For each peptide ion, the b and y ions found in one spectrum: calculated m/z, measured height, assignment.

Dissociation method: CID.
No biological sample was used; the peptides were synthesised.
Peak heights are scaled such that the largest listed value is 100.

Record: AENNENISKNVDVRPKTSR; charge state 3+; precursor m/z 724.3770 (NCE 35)
(1328.608, 27) (b12)
(1213.581, 1) (b11)
(1171.654, 1) (y10)
(1114.512, 1) (b10)
(1057.611, 1) (y9)
(1050.543, 1) (y18²⁺)
(1000.469, 1) (b9)
(999.006, 2) (b18²⁺)
(986.022, 13) (y17²⁺)
(958.543, 1) (y8)
(955.490, 1) (b17²⁺)
(929.000, 8) (y16²⁺)
(872.374, 13) (b8)
(871.979, 13) (y15²⁺)
(843.516, 7) (y7)
(840.919, 1) (b15²⁺)
(807.458, 27) (y14²⁺)
(792.392, 2) (b14²⁺)
(785.342, 3) (b7)
(750.436, 11) (y13²⁺)
(744.448, 1) (y6)
(693.894, 34) (y12²⁺)
(672.258, 2) (b6)
(664.807, 1) (b12²⁺)
(650.378, 7) (y11²⁺)
(607.294, 1) (b11²⁺)
(588.346, 14) (y5)
(586.331, 10) (y10²⁺)
(558.215, 4) (b5)
(529.309, 1) (y9²⁺)
(491.294, 1) (y4)
(479.775, 3) (y8²⁺)
(429.173, 1) (b4)
(422.262, 100) (y7²⁺)
(372.727, 1) (y6²⁺)
(363.199, 1) (y3)
(315.130, 1) (b3)
(294.677, 1) (y5²⁺)
(262.151, 1) (y2)
(246.150, 1) (y4²⁺)

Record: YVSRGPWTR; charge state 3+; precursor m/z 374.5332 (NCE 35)
(616.320, 1) (y5)
(563.294, 1) (b5)
(559.299, 1) (y4)
(506.272, 1) (b4)
(479.764, 9) (y8²⁺)
(474.240, 1) (b8²⁺)
(462.246, 1) (y3)
(430.230, 100) (y7²⁺)
(423.716, 1) (b7²⁺)
(386.714, 1) (y6²⁺)
(350.171, 1) (b3)
(330.677, 1) (b6²⁺)
(308.664, 1) (y5²⁺)
(282.150, 1) (b5²⁺)
(280.153, 1) (y4²⁺)
(276.167, 1) (y2)
(263.139, 9) (b2)
(253.640, 1) (b4²⁺)
(175.119, 1) (y1)

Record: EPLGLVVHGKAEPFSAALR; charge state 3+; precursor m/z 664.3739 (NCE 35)
(1327.737, 1) (b13)
(1230.684, 4) (b12)
(1146.627, 3) (y11)
(1101.641, 9) (b11)
(1089.605, 2) (y10)
(1030.604, 2) (b10)
(961.510, 13) (y9)
(931.536, 21) (y18²⁺)
(909.001, 21) (b18²⁺)
(902.509, 21) (b9)
(890.473, 28) (y8)
(883.010, 47) (y17²⁺)
(852.459, 19) (b17²⁺)
(826.468, 26) (y16²⁺)
(816.941, 30) (b16²⁺)
(797.957, 24) (y15²⁺)
(781.422, 28) (b15²⁺)
(761.430, 100) (y7)
(741.415, 95) (y14²⁺)
(708.429, 15) (b7)
(691.881, 77) (y13²⁺)
(664.378, 8) (y6)
(664.372, 8) (b13²⁺)
(615.846, 46) (b12²⁺)
(609.361, 39) (b6)
(551.324, 48) (b11²⁺)
(545.306, 13) (y10²⁺)
(517.309, 31) (y5)
(515.806, 9) (b10²⁺)
(510.292, 51) (b5)
(481.259, 7) (y9²⁺)
(445.740, 29) (y8²⁺)
(430.277, 8) (y4)
(423.248, 6) (b8²⁺)
(397.208, 17) (b4)
(381.219, 42) (y7²⁺)
(359.240, 4) (y3)
(340.187, 7) (b3)
(332.692, 5) (y6²⁺)
(259.158, 5) (y5²⁺)
(227.103, 8) (b2)

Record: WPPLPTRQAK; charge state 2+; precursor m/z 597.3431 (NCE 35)
(1047.573, 7) (b9)
(1007.600, 2) (y9)
(976.536, 1) (b8)
(910.547, 100) (y8)
(848.478, 1) (b7)
(813.494, 4) (y7)
(700.410, 39) (y6)
(692.377, 1) (b6)
(603.357, 1) (y5)
(524.290, 12) (b9²⁺)
(504.303, 96) (y9²⁺)
(502.310, 3) (y4)
(494.276, 15) (b4)
(488.772, 1) (b8²⁺)
(455.777, 28) (y8²⁺)
(424.742, 1) (b7²⁺)
(407.251, 2) (y7²⁺)
(381.192, 4) (b3)
(350.709, 5) (y6²⁺)
(346.208, 1) (y3)
(302.182, 1) (y5²⁺)
(284.139, 14) (b2)
(218.150, 1) (y2)

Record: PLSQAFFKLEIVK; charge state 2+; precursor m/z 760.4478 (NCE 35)
(1422.836, 2) (y12)
(1373.783, 23) (b12)
(1309.751, 24) (y11)
(1274.714, 23) (b11)
(1222.719, 10) (y10)
(1161.630, 18) (b10)
(1094.661, 33) (y9)
(1032.588, 11) (b9)
(1023.624, 46) (y8)
(919.504, 10) (b8)
(876.555, 32) (y7)
(791.409, 11) (b7)
(729.487, 19) (y6)
(711.921, 17) (y12²⁺)
(687.395, 10) (b12²⁺)
(655.379, 100) (y11²⁺)
(644.340, 14) (b6)
(637.861, 12) (b11²⁺)
(611.863, 2) (y10²⁺)
(601.392, 15) (y5)
(581.319, 10) (b10²⁺)
(547.834, 4) (y9²⁺)
(516.797, 2) (b9²⁺)
(512.315, 1) (y8²⁺)
(497.272, 11) (b5)
(488.308, 9) (y4)
(460.255, 1) (b8²⁺)
(426.235, 8) (b4)
(365.247, 1) (y6²⁺)
(359.265, 8) (y3)
(298.176, 5) (b3)
(246.181, 4) (y2)

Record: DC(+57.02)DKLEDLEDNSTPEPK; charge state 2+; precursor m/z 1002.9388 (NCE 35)
(1858.765, 2) (b16)
(1761.712, 45) (b15)
(1729.813, 3) (y15)
(1632.669, 1) (b14)
(1614.786, 4) (y14)
(1535.617, 32) (b13)
(1486.691, 45) (y13)
(1434.569, 7) (b12)
(1373.607, 66) (y12)
(1347.537, 9) (b11)
(1244.564, 77) (y11)
(1233.494, 61) (b10)
(1129.537, 100) (y10)
(1118.467, 26) (b9)
(1016.453, 30) (y9)
(989.424, 22) (b8)
(945.425, 44) (y16²⁺)
(929.886, 9) (b16²⁺)
(887.411, 54) (y8)
(881.360, 1) (b15²⁺)
(876.340, 84) (b7)
(865.410, 15) (y15²⁺)
(807.896, 45) (y14²⁺)
(772.384, 86) (y7)
(768.312, 4) (b13²⁺)
(761.313, 40) (b6)
(717.788, 7) (b12²⁺)
(687.307, 3) (y12²⁺)
(674.272, 3) (b11²⁺)
(658.341, 13) (y6)
(632.271, 34) (b5)
(617.251, 6) (b10²⁺)
(571.309, 14) (y5)
(565.272, 4) (y10²⁺)
(519.187, 12) (b4)
(470.261, 52) (y4)
(444.209, 1) (y8²⁺)
(391.092, 11) (b3)
(373.208, 3) (y3)

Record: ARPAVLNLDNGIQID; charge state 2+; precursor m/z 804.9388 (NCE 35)
(1381.732, 16) (y13)
(1362.749, 10) (b13)
(1284.679, 1) (y12)
(1234.690, 48) (b12)
(1213.642, 2) (y11)
(1121.606, 5) (b11)
(1114.574, 10) (y10)
(1064.585, 9) (b10)
(1001.490, 7) (y9)
(950.542, 17) (b9)
(887.447, 5) (y8)
(835.515, 13) (b8)
(774.363, 9) (y7)
(769.420, 1) (y14²⁺)
(738.420, 91) (b14²⁺)
(722.431, 11) (b7)
(681.878, 100) (b13²⁺)
(659.336, 8) (y6)
(617.849, 15) (b12²⁺)
(608.388, 15) (b6)
(561.307, 4) (b11²⁺)
(545.293, 1) (y5)
(532.796, 1) (b10²⁺)
(495.304, 13) (b5)
(488.271, 1) (y4)
(418.261, 1) (b8²⁺)
(396.235, 4) (b4)
(375.187, 9) (y3)
(361.719, 1) (b7²⁺)
(325.198, 1) (b3)
(247.129, 2) (y2)
(228.146, 1) (b2)

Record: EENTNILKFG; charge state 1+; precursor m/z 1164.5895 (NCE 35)
(1089.557, 100) (b9)
(1035.547, 5) (y9)
(942.489, 10) (b8)
(906.504, 16) (y8)
(814.394, 26) (b7)
(792.461, 2) (y7)
(701.310, 22) (b6)
(691.414, 3) (y6)
(588.226, 4) (b5)
(577.371, 3) (y5)
(474.183, 1) (b4)
(464.287, 6) (y4)
(373.135, 2) (b3)
(351.203, 2) (y3)

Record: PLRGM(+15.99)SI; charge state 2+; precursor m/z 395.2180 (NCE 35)
(692.376, 32) (y6)
(658.334, 35) (b6)
(579.292, 61) (y5)
(571.302, 78) (b5)
(424.267, 6) (b4)
(423.191, 3) (y4)
(367.245, 26) (b3)
(366.169, 6) (y3)
(329.671, 100) (b6²⁺)
(286.155, 31) (b5²⁺)
(219.134, 43) (y2)
(212.637, 1) (b4²⁺)
(211.144, 14) (b2)
(132.102, 12) (y1)

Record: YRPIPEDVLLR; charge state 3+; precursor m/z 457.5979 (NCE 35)
(1083.583, 1) (b9)
(970.499, 3) (b8)
(954.562, 1) (y8)
(871.431, 11) (b7)
(841.478, 4) (y7)
(756.404, 10) (b6)
(744.425, 9) (y6)
(627.361, 1) (b5)
(615.382, 43) (y5)
(604.362, 1) (y10²⁺)
(598.837, 7) (b10²⁺)
(542.295, 19) (b9²⁺)
(530.309, 71) (b4)
(526.311, 4) (y9²⁺)
(500.355, 21) (y4)
(485.753, 60) (b8²⁺)
(477.785, 1) (y8²⁺)
(436.219, 40) (b7²⁺)
(421.243, 100) (y7²⁺)
(417.224, 1) (b3)
(401.287, 72) (y3)
(378.706, 38) (b6²⁺)
(320.172, 4) (b2)
(314.184, 25) (b5²⁺)
(308.195, 8) (y5²⁺)
(288.203, 28) (y2)
(265.658, 3) (b4²⁺)
(250.681, 7) (y4²⁺)
(209.116, 1) (b3²⁺)
(201.147, 1) (y3²⁺)
(175.119, 3) (y1)

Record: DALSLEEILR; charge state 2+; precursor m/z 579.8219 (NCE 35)
(984.525, 25) (b9)
(972.572, 12) (y8)
(871.441, 24) (b8)
(859.488, 100) (y7)
(772.456, 38) (y6)
(758.357, 8) (b7)
(659.372, 64) (y5)
(629.314, 11) (b6)
(530.330, 22) (y4)
(522.308, 2) (y9²⁺)
(500.271, 16) (b5)
(486.790, 43) (y8²⁺)
(430.248, 1) (y7²⁺)
(401.287, 11) (y3)
(387.187, 23) (b4)
(300.155, 23) (b3)
(288.203, 23) (y2)
(187.071, 10) (b2)
(175.119, 8) (y1)

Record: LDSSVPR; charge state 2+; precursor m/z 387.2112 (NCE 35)
(660.331, 12) (y6)
(599.304, 1) (b6)
(545.304, 100) (y5)
(502.251, 8) (b5)
(458.272, 13) (y4)
(403.182, 2) (b4)
(371.240, 25) (y3)
(330.669, 1) (y6²⁺)
(316.150, 10) (b3)
(273.156, 5) (y5²⁺)
(272.172, 42) (y2)
(229.118, 58) (b2)
(175.119, 3) (y1)

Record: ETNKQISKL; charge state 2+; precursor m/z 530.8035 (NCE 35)
(931.557, 4) (y8)
(929.505, 6) (b8)
(830.509, 13) (y7)
(801.410, 29) (b7)
(716.466, 14) (y6)
(714.378, 40) (b6)
(601.294, 9) (b5)
(588.372, 20) (y5)
(473.235, 9) (b4)
(466.282, 50) (y8²⁺)
(465.256, 100) (b8²⁺)
(460.313, 19) (y4)
(415.758, 22) (y7²⁺)
(401.209, 3) (b7²⁺)
(347.229, 49) (y3)
(345.140, 1) (b3)
(301.151, 1) (b5²⁺)
(260.197, 27) (y2)
(237.121, 1) (b4²⁺)
(231.098, 4) (b2)

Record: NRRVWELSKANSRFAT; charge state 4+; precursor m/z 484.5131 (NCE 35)
(1094.595, 1) (y10)
(1041.559, 1) (b8)
(981.511, 1) (y9)
(894.479, 1) (y8)
(841.443, 1) (b6)
(799.437, 1) (b13²⁺)
(766.384, 15) (y7)
(754.896, 3) (y13²⁺)
(721.387, 2) (b12²⁺)
(712.400, 1) (b5)
(705.362, 8) (y12²⁺)
(695.347, 37) (y6)
(620.849, 12) (b10²⁺)
(612.323, 26) (y11²⁺)
(605.996, 46) (b15³⁺)
(585.331, 100) (b9²⁺)
(582.317, 21) (b14³⁺)
(581.304, 28) (y5)
(555.634, 5) (y14³⁺)
(547.801, 15) (y10²⁺)
(533.294, 18) (b13³⁺)
(526.321, 2) (b4)
(521.283, 42) (b8²⁺)
(503.600, 1) (y13³⁺)
(494.272, 6) (y4)
(491.259, 3) (y9²⁺)
(477.767, 32) (b7²⁺)
(470.577, 8) (y12³⁺)
(452.249, 9) (b11³⁺)
(447.743, 55) (y8²⁺)
(427.252, 3) (b3)
(421.225, 25) (b6²⁺)
(414.235, 45) (b10³⁺)
(408.551, 63) (y11³⁺)
(390.556, 1) (b9³⁺)
(383.696, 2) (y7²⁺)
(365.537, 2) (y10³⁺)
(356.704, 2) (b5²⁺)
(348.177, 4) (y6²⁺)
(338.171, 1) (y3)
(318.847, 1) (b7³⁺)
(291.156, 1) (y5²⁺)
(281.152, 1) (b6³⁺)
(271.151, 1) (b2)
(263.664, 1) (b4²⁺)
(238.138, 1) (b5³⁺)
(214.130, 5) (b3²⁺)
(191.103, 1) (y2)
(176.112, 1) (b4³⁺)
(136.079, 1) (b2²⁺)